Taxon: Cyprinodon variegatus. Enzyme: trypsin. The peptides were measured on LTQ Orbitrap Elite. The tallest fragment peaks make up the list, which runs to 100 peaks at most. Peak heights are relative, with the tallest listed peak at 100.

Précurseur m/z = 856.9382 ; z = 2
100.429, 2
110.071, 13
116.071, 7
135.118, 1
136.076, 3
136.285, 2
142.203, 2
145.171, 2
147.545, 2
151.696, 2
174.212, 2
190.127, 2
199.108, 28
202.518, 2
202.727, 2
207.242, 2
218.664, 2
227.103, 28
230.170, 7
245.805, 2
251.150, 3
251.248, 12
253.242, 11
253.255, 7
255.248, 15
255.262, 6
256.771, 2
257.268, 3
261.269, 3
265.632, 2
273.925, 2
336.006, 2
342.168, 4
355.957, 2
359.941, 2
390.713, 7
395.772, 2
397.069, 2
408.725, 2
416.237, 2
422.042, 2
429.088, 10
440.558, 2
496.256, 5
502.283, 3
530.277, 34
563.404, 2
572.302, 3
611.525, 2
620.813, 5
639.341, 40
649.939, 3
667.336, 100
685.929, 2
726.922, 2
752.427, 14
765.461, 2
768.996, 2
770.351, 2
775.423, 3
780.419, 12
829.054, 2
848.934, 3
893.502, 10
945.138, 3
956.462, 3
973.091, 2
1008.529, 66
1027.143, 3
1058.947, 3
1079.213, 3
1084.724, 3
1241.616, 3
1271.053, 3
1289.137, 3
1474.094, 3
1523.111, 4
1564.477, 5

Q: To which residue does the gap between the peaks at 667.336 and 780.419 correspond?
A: The gap equals 113.083 and corresponds to leucine or isoleucine (L/I), which has a residue mass of 113.084.

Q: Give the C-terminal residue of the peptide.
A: P, proline.

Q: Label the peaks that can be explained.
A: {"667.336": "b4", "1008.529": "b7", "639.341": "a4", "530.277": "b3", "227.103": "y2-18", "752.427": "a5", "110.071": "Imm-H", "780.419": "b5", "893.502": "b6", "116.071": "y1", "230.170": "intact tag", "620.813": "b9-18^2+", "496.256": "b7-17^2+", "342.168": "y3", "136.076": "Imm-Y", "502.283": "a3", "251.150": "HL internal", "416.237": "b2"}

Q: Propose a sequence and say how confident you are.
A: (tmt)-EGNHLLDYSLPEP 99%

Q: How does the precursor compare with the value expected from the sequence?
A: Taking 856.9383 as the calculated m/z, the error equals -0.1 ppm.

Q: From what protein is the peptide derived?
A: Arginase (A0A3Q2DDG9), residues 342 to 354; number of other genes with the same peptide: 1.